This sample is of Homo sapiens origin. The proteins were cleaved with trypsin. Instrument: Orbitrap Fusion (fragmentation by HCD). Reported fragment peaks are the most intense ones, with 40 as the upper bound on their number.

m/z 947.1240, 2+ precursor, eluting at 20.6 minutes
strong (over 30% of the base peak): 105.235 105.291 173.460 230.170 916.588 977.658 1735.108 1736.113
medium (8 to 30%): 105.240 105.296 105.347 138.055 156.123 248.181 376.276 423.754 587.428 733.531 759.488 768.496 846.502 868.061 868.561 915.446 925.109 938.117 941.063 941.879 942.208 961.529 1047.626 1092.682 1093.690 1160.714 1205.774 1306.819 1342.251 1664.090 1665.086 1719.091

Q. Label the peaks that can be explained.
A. whole tag at 230.170 | y1 at 376.276 | b1 at 587.428 | y2 at 733.531 | b7++ at 759.488 | b4 at 916.588 | prec-H2O++ at 938.117 | y4 at 977.658 | b5 at 1047.626 | y5 at 1092.682 | y5 iso1 at 1093.690 | b6 at 1160.714 | y6 at 1205.774 | y7 at 1306.819

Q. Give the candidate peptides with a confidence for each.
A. (+229.16)-K(+229.16)TLDMIK(+229.16)K(+229.16)
Confidence: 99%